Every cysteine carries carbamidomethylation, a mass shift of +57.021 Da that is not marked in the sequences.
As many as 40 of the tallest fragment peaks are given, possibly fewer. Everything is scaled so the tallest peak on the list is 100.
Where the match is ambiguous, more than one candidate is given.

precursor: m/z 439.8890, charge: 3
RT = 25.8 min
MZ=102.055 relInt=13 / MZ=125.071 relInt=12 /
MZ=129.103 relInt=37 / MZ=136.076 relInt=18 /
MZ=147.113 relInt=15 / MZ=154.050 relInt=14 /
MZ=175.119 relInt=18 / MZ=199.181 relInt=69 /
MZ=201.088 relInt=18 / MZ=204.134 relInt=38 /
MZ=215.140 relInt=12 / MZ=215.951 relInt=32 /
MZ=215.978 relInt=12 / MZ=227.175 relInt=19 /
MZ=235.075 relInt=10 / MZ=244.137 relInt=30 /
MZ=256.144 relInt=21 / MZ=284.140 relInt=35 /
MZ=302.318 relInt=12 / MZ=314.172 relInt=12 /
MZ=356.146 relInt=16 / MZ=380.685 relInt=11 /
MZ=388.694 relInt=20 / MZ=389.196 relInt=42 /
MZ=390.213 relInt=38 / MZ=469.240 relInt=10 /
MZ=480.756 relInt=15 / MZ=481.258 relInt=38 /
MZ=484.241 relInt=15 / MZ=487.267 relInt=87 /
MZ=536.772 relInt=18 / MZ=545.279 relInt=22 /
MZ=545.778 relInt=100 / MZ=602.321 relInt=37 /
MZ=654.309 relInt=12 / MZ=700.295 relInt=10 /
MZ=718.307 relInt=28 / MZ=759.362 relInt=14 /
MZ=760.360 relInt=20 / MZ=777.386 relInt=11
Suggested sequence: SM[Oxidation]KPEEIPWGK
Confidence: 0.99
PTMs: oxidation on M2
Molecular formula: C59H92N14O18S
Calculated mass: 1316.6435 Da
Matched intensity: 35%
Bond coverage: 6 of 10
Species: Giardia duodenalis
Measured neutral mass: 1316.645 Da
Stretches of unproven order: S1-M2, K3-E6
Ion assignments: 487.27 = y4 | 390.21 = y3 | 204.13 = y2 | 129.10 = y1-H2O | 244.14 = y4^2 | 718.31 = b6 | 356.15 = internal-PEE | 484.24 = internal-KPEE | 147.11 = y1 | 102.06 = imm(E) | 654.31 = b6-CH4SO | 469.24 = y8-H2O^2 | 700.30 = b6-H2O | 235.08 = b2

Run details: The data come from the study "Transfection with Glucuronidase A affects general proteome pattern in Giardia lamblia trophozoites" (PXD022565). The sample was taken from Giardia duodenalis assemblage B. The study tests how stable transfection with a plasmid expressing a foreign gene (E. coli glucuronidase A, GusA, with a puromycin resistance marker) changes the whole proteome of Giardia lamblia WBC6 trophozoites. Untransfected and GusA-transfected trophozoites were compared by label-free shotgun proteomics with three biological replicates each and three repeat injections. The protein sample was treated with trypsin for digestion. Note that the data were acquired on Q Exactive HF with HCD fragmentation.